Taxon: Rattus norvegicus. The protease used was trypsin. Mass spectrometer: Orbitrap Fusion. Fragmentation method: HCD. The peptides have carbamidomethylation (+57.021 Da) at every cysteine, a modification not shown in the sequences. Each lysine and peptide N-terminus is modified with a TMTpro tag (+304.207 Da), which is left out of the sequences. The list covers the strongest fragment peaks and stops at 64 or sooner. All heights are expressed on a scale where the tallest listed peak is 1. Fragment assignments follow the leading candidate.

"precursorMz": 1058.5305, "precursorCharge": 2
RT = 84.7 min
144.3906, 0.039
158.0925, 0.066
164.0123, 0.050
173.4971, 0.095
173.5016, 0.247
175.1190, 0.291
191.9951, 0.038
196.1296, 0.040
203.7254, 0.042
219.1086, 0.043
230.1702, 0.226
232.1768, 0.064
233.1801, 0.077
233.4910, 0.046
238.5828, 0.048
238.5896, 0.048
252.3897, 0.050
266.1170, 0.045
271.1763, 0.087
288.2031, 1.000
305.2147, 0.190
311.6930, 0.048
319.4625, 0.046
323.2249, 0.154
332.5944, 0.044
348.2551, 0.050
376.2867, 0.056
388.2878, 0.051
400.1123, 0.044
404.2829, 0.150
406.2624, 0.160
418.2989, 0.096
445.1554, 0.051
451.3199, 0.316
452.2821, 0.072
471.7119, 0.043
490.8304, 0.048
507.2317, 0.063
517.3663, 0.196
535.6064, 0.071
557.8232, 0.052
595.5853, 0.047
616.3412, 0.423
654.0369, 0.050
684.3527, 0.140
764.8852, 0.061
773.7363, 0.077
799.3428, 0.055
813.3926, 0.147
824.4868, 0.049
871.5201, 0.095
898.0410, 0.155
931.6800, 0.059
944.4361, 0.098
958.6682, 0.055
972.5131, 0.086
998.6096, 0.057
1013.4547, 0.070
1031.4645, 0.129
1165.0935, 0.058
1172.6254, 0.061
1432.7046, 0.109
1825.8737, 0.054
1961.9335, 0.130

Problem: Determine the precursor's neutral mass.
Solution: It is 2115.046 Da, since (m/z − 1.00728) × 2 gives that value.

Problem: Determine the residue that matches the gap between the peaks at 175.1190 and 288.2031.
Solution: Between the peaks lies a gap of 113.0841, matching leucine or isoleucine (L/I), for which the residue mass is 113.0841.

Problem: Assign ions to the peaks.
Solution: 175.1190 is y1+, 288.2031 is y2+, 616.3412 is y5+, 972.5131 is y8+, 1172.6254 is y10+, 1432.7046 is y12+, 406.2624 is b1+, 684.3527 is b3+, 813.3926 is b4+, 944.4361 is b5+, 1031.4645 is b6+, 158.0925 is y1-NH3+, 271.1763 is y2-NH3+, 1013.4547 is b6-H2O+, 305.2147 is tag ion

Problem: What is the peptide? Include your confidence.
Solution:
* TYDEMSLIQDNVDLR - 99%

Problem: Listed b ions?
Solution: b1, b3, b4, b5 and b6.

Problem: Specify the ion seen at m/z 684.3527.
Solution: The ion b3+ gives the peak at m/z 684.3527; it corresponds to the first 3 residues (TYD), charge 1+.